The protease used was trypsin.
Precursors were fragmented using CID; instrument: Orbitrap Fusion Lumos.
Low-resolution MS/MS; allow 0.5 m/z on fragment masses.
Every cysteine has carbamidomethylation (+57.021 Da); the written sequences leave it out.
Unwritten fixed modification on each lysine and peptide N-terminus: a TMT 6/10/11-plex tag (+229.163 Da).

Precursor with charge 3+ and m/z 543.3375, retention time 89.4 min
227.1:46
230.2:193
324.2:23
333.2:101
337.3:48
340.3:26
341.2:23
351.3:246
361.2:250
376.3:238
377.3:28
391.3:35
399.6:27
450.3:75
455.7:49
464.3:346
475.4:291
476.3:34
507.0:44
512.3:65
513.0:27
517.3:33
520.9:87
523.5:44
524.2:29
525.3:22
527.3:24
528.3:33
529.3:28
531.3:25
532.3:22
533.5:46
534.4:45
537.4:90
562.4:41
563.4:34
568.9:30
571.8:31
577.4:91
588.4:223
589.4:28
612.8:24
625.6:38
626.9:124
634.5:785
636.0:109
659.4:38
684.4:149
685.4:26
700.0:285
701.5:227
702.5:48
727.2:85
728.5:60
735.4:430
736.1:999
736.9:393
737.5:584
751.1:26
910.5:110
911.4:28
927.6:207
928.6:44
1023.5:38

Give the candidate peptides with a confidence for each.
MPSRPELLVK (confidence 0.99)

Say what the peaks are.
333.2 = a1; 351.3 = b4^2+ or y4^2+; 361.2 = b1; 376.3 = y1; 377.3 = y1 iso1; 464.3 = y6^2+ or b6^2+; 475.4 = y2; 476.3 = y2 iso1; 517.3 = a3; 520.9 = b7^2+; 527.3 = b3-H2O; 537.4 = p-H2O^3+; 588.4 = y3; 589.4 = y3 iso1; 626.9 = b9^2+; 634.5 = y9^2+; 684.4 = b4-NH3; 685.4 = b4-NH3 iso1; 701.5 = y4; 702.5 = y4 iso1; 910.5 = b6-NH3; 911.4 = b6-NH3 iso1; 927.6 = y6 or b6; 1023.5 = b7-NH3

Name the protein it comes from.
Apoptosis-stimulating of p53 protein 2 (TP53BP2, Q13625), residues 359 to 368.

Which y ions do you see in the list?
y1, y2, y3, y4 and y9.

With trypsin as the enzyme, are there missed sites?
It has none.

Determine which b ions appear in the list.
b1, b7 and b9.